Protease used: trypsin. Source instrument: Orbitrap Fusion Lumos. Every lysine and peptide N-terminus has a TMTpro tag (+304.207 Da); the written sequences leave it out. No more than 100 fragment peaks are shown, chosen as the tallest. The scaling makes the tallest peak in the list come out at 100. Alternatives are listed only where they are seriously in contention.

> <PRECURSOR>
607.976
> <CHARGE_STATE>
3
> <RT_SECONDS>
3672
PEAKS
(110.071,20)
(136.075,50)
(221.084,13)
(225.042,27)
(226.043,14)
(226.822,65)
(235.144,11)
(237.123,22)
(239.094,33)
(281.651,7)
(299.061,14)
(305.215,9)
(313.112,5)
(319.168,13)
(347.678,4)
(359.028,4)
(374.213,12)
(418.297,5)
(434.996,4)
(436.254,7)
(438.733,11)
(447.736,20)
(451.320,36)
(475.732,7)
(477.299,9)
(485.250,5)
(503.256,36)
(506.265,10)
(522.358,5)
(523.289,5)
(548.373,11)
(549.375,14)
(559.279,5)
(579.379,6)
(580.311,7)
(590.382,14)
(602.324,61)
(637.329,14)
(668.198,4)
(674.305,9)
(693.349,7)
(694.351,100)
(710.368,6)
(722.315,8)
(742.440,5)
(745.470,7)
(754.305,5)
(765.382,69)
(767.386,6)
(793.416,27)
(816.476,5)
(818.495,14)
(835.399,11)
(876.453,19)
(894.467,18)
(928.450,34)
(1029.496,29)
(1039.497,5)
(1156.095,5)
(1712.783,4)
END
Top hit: MSGGGVTYYVEQAR
Confidence in the match: 0.99
Chemical formula: C73[13C]7H125N19[15N]2O25S | Theoretical neutral mass: 1820.9052 Da | Bond coverage: 11 of 13 | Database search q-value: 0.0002 | Precursor neutral mass: 1820.906 Da | Residues the ladder does not order: Q12-R14
Peak identities: [(374.21, "y3"), (503.26, "y4"), (602.32, "y5"), (765.38, "y6"), (928.45, "y7"), (1029.50, "y8"), (436.25, "b1"), (523.29, "b2"), (580.31, "b3"), (637.33, "b4"), (694.35, "b5"), (793.42, "b6"), (894.47, "b7"), (485.25, "y4-H2O"), (876.45, "b7-H2O"), (136.08, "immonium Y"), (305.22, "tag ion")]